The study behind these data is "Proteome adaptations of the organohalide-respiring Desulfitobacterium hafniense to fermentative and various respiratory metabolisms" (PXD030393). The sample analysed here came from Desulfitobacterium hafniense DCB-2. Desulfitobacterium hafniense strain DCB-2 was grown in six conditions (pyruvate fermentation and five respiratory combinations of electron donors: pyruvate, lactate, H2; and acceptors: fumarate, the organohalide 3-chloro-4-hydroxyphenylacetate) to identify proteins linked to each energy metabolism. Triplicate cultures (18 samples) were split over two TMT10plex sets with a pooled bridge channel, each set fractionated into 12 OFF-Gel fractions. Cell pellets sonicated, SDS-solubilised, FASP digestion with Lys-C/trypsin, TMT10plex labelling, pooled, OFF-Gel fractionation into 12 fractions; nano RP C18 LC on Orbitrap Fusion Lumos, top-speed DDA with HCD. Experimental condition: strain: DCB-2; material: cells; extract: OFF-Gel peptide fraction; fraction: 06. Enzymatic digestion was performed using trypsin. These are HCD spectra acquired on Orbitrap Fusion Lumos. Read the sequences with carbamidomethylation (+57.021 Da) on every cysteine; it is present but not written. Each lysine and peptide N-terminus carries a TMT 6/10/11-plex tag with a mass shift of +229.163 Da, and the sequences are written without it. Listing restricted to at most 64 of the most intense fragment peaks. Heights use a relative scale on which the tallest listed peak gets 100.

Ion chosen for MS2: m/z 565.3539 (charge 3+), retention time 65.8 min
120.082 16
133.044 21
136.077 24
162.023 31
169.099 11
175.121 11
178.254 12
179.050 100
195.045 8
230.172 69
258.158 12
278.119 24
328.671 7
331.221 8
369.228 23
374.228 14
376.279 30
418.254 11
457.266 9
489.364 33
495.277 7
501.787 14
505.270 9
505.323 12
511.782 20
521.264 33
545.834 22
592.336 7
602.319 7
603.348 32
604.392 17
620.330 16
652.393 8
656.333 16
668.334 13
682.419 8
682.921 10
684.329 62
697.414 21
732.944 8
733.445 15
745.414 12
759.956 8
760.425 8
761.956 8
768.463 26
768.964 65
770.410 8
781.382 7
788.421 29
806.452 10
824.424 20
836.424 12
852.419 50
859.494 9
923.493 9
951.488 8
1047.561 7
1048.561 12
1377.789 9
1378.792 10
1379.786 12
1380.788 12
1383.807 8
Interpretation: TSIKSDDIK [99%]
Modified residues: only the fixed ones
Formula: C66[13C]12H135N14[15N]3O23
Calculated mass: 1693.0230 Da
Mass error: +9.9 ppm
Bond coverage: 6 of 8
Taxon: Desulfitobacterium hafniense
Measured neutral mass: 1693.040 Da
Peptide ends: one end was not made by the enzyme
Order taken from the database: I3-K4, S5-D6
Explained peaks:
mz,ion
230.172,cleaved tag
489.364,y(2)
603.348,b(7)²⁺
376.279,y(1)
545.834,b(6)²⁺
604.392,y(3)
418.254,b(2)
806.452,y(5)
682.921,y(8)²⁺ 13C
331.221,b(1)
682.419,y(8)²⁺